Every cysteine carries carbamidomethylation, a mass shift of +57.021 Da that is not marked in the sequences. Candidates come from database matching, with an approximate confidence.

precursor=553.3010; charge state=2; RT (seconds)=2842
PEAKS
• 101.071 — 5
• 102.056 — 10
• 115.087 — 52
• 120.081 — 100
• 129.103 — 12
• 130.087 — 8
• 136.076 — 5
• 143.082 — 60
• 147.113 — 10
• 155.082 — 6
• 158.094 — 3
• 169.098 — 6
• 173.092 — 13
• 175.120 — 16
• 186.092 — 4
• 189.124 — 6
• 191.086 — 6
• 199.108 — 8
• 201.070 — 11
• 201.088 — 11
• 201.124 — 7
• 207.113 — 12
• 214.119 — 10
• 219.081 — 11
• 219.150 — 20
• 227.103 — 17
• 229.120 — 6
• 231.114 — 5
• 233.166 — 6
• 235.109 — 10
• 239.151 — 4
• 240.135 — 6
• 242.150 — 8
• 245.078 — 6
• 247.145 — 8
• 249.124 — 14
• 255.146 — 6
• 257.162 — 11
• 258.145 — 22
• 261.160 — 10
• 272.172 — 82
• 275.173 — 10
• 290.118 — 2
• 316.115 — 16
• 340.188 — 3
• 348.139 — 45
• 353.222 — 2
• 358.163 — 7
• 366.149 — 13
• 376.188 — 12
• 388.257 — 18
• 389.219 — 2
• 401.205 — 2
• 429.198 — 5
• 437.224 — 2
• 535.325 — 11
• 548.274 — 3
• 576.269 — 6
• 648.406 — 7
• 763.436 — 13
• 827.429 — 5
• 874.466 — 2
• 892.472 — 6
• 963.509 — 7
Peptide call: AAAEDLFLQK - 99%
PTMs: none
Mass error: +5.4 ppm
Explained intensity: 58%
Backbone bonds with an ion: 8 of 9
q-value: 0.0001
From protein: Uncharacterized protein (HMPREF9195_00084, A0AA87TFZ4)
Location: 200-209
Order not fixed by the main ion series: none
Peak labels:
- immonium Q, 101.071
- immonium E, 102.056
- a2+, 115.087
- immonium F, 120.081
- y1-H2O+, 129.103
- y1-NH3+, 130.087
- b2+, 143.082
- y1+, 147.113
- int(AE-CO), 173.092
- int(AE), 201.088
- int(DL-CO), 201.124
- b3+, 214.119
- int(DL), 229.120
- int(LF-CO), 233.166
- int(LQ), 242.150
- int(ED), 245.078
- y2-H2O+, 257.162
- y2-NH3+, 258.145
- int(LF), 261.160
- y2+, 275.173
- int(AED), 316.115
- int(EDL), 358.163
- int(DLF), 376.188
- y3+, 388.257
- int(FLQ), 389.219
- int(AEDL), 429.198
- y4+, 535.325
- y5+, 648.406
- y6+, 763.436
- y7-H2O+, 874.466
- y7+, 892.472
- y8+, 963.509

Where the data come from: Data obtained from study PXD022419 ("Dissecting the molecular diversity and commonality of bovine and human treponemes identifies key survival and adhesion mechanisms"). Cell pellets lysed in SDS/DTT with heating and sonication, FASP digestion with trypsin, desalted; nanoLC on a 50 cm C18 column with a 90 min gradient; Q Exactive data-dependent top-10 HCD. Conditions of this sample: organism: Treponema sp. T19; material: cell pellet. The proteins underwent trypsin digestion. Data were collected on Q Exactive.